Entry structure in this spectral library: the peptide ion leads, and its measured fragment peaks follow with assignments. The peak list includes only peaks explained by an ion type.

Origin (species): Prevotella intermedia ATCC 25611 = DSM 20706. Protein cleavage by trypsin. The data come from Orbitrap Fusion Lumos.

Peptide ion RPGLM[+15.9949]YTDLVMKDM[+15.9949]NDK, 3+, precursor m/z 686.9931
129.102/33 = y1-H2O
130.086/10 = y1-NH3
136.075/17 = imm(Y)
147.113/18 = y1
217.082/6 = internal-TD
233.132/25 = internal-LM[+15.9949]-CO
260.142/8 = internal-MK
261.127/6 = internal-LM[+15.9949]
262.140/8 = y2
376.182/8 = y3
383.674/8 = y6++
418.210/7 = b7++
424.267/11 = b4
449.194/18 = y7++
459.220/10 = y4-CH4SO
466.720/13 = b8-H2O++
475.724/28 = b8++
498.727/13 = y8++
523.217/13 = y4
523.269/6 = y9-CH4SO++
532.265/16 = b9++
555.270/15 = y9++
571.302/22 = b5
574.246/16 = y5-CH4SO
581.799/6 = b10++
620.234/6 = y5-H2O
638.245/33 = y5
665.661/89 = prec-CH4SO+++
680.989/6 = prec-H2O+++
702.342/18 = y6-CH4SO
734.367/15 = b6
766.339/38 = y6
768.880/8 = b13++
833.382/47 = y7-CH4SO
879.371/6 = y7-H2O
886.441/50 = b8-CH4SO
897.380/69 = y7
932.448/19 = y8-CH4SO
950.439/100 = b8
996.448/24 = y8
999.525/24 = b9-CH4SO
1063.523/61 = b9
1098.595/16 = b10-CH4SO
1134.597/6 = a10
1160.559/7 = y10-CH4SO
1162.591/28 = b10
1229.629/8 = b11-CH4SO
1293.630/10 = b11
How sure: confident

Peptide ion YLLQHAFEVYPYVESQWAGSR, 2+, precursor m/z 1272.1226
110.071/8 = imm(H)
136.075/4 = imm(Y)
175.119/3 = y1
181.107/3 = internal-HA-CO
209.102/11 = internal-HA
242.150/6 = internal-LQ
249.159/14 = a2
266.125/5 = internal-QH
277.154/36 = b2
319.171/4 = y3
337.162/7 = internal-QHA
356.171/5 = internal-HAF
379.209/3 = internal-LQH
390.210/6 = y4
390.238/11 = b3
450.243/6 = internal-LQHA
485.214/9 = internal-HAFE
518.297/6 = b4
627.361/16 = a5
655.355/21 = b5
698.398/8 = a6
726.393/34 = b6
791.377/19 = y7
845.463/5 = a7
873.459/12 = b7
920.420/10 = y8
1002.503/25 = b8
1013.481/7 = y17++
1019.482/6 = y9
1101.573/18 = b9
1182.553/8 = y10
1262.586/4 = y11-NH3
1263.608/8 = prec-NH3++
1264.632/15 = b10
1279.604/100 = y11
1442.668/67 = y12
1541.735/34 = y13
1652.757/4 = y14-H2O
1670.780/24 = y14
1817.847/37 = y15
1888.883/37 = y16
How sure: confident

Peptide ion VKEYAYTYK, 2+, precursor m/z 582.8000
84.080/6 = imm(K-NH3)
129.102/100 = y1-H2O
130.086/4 = y1-NH3
136.075/7 = imm(Y)
147.112/11 = y1
211.143/3 = b2-NH3
228.170/13 = b2
265.118/2 = internal-YT
293.113/1 = internal-EY
310.176/10 = y2
318.145/2 = internal-AYT-H2O
336.155/1 = internal-AYT
339.202/2 = b3-H2O
346.139/2 = internal-EYA-H2O
357.213/9 = b3
364.150/4 = internal-EYA
398.172/2 = internal-YAY
411.223/13 = y3
499.218/2 = internal-YAYT
524.753/9 = y8-NH3++
533.266/32 = y8++
574.287/11 = y4
645.323/12 = y5
808.387/26 = y6
855.428/2 = b7
919.419/13 = y7-H2O
937.430/73 = y7
1065.524/7 = y8
How sure: confident

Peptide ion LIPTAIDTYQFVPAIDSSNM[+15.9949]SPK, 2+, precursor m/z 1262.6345
199.180/5 = a2
227.175/3 = b2
244.165/5 = y2
252.134/15 = internal-PTA-H2O
270.144/21 = internal-PTA
331.196/3 = y3
383.228/22 = internal-IPTA
478.233/3 = y4
478.302/3 = b5-H2O
496.312/11 = b5
498.255/26 = internal-PTAID
508.203/3 = internal-DTYQ
592.273/3 = y5
599.303/8 = internal-PTAIDT
615.310/3 = y6-CH4SO
679.308/5 = y6
702.341/6 = y7-CH4SO
766.339/17 = y7
817.368/7 = y8-CH4SO
881.365/12 = y8
930.453/3 = y9-CH4SO
994.443/3 = y9
1098.540/53 = y11-CH4SO
1144.528/6 = y11-H2O
1162.538/100 = y11
1197.607/12 = y12-CH4SO
1344.676/10 = y13-CH4SO
1408.672/16 = y13
1519.708/8 = y14-NH3
1536.734/7 = y14
1635.800/5 = y15-CH4SO
1699.793/6 = y15
1800.835/4 = y16
1851.875/4 = y17-CH4SO
1915.866/4 = y17
1916.873/5 = y17 iso1
How sure: confident

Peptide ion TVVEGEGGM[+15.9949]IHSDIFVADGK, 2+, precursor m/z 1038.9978
129.102/18 = y1-H2O
147.113/11 = y1
173.128/60 = a2
186.124/8 = y2-H2O
201.123/100 = b2
204.134/82 = y2
229.118/17 = internal-VE
286.139/10 = internal-VEG
300.191/28 = b3
319.161/47 = y3
390.198/81 = y4
429.234/7 = b4
489.266/34 = y5
636.334/34 = y6
749.416/18 = y7
792.884/12 = y16-CH4SO++
824.883/20 = y16++
857.407/8 = y17-CH4SO++
864.442/10 = y8
880.402/11 = y17-H2O++
889.405/10 = y17++
906.937/14 = y18-CH4SO++
907.439/18 = y18-CH4SO++ iso1
938.937/13 = y18++
939.439/16 = y18++ iso1
951.473/37 = y9
1006.997/25 = prec-CH4SO++
1007.497/36 = prec-CH4SO++ iso1
1062.515/7 = b11-CH4SO
1088.531/45 = y10
1126.512/10 = b11
1201.613/18 = y11
1264.570/9 = b13-CH4SO
1328.570/9 = b13
1398.691/12 = y14-CH4SO
1399.694/15 = y14-CH4SO iso1
1441.651/9 = b14
1462.690/11 = y14
1463.694/12 = y14 iso1
1524.719/10 = b15-CH4SO
1584.755/16 = y16-CH4SO
1588.717/8 = b15
1589.723/10 = b15 iso1
1623.790/11 = b16-CH4SO
1648.758/10 = y16
1687.780/7 = b16
1713.800/7 = y17-CH4SO
1714.791/9 = y17-CH4SO iso1
How sure: confident